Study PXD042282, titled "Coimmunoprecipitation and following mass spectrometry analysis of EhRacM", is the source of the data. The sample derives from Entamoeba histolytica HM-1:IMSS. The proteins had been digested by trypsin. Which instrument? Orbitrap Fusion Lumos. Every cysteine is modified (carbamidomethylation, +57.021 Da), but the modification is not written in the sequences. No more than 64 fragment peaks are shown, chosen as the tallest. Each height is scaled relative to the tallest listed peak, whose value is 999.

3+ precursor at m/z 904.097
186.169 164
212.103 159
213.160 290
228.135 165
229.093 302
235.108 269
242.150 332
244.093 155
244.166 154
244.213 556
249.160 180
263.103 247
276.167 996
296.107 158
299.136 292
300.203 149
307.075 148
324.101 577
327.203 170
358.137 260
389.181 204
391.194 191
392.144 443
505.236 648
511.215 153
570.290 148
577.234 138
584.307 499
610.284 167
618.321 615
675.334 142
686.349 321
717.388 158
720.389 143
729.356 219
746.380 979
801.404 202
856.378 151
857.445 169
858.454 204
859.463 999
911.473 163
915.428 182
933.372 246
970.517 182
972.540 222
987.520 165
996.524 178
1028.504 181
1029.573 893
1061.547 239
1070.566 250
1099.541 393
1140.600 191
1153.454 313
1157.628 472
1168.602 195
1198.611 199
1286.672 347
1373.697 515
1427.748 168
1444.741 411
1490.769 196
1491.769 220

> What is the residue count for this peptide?
24 residues in total.

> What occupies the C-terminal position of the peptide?
R, that is, arginine.

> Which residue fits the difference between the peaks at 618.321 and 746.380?
The spacing of 128.059 matches glutamine (Q), whose residue mass is 128.059.

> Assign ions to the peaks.
859.463 → y7
276.167 → y2
746.380 → y6
1029.573 → y9
505.236 → y4
618.321 → y5
324.101 → b2
1373.697 → y12
1157.628 → y10
1444.741 → y13
1286.672 → y11
242.150 → internal LQ
1153.454 → b10
299.136 → internal PNS
933.372 → b8
972.540 → y8
729.356 → y6-NH3
1140.600 → y10-NH3
391.194 → y3
610.284 → internal PNSPDV
228.135 → internal LN
212.103 → internal PN
296.107 → a2
511.215 → internal PNSPD

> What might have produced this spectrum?
YCPNSPDVYGIASEQGLLQLNDTR 0.99